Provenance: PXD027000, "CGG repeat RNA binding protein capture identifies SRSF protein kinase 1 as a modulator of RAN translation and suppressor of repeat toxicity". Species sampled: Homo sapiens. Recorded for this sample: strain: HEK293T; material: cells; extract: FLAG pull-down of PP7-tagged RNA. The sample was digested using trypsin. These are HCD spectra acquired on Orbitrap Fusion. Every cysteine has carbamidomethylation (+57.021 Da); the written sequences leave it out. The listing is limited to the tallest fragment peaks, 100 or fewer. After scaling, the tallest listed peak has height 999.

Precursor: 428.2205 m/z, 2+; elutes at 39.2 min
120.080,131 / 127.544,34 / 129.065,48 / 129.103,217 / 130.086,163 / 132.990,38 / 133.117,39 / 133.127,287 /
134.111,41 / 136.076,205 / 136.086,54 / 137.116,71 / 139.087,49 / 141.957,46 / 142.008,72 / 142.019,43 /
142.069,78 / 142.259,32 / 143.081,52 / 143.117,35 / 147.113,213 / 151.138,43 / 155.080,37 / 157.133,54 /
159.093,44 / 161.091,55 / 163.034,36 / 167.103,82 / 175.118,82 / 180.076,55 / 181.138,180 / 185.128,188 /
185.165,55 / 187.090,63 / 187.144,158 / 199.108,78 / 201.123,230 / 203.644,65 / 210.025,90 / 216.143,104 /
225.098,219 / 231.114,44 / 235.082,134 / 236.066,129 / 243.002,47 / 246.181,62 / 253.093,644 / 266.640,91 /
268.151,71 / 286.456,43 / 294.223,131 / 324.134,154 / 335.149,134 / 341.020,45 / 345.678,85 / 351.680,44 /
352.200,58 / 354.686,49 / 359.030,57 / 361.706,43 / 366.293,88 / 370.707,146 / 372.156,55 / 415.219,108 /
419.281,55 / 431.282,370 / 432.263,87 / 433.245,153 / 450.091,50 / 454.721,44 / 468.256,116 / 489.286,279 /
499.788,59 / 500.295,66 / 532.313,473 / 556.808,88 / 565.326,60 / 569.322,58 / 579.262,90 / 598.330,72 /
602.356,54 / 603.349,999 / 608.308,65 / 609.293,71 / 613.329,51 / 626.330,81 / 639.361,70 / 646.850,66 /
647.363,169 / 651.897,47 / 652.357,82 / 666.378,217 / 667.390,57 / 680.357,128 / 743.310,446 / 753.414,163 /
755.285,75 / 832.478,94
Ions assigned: 185.128: y1, 433.245: y3, 532.313: y4, 603.349: y5, 370.707: y6++, 253.093: b2, 324.134: b3, 361.706: y6-H2O++, 235.082: b2-H2O, 225.098: a2, 120.080: imm(F)
Rank 1: DHAVFTR(+10), 99%
Theoretical neutral mass: 854.4274 Da
Intensity explained: 29%
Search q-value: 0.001
Precursor neutral mass: 854.426 Da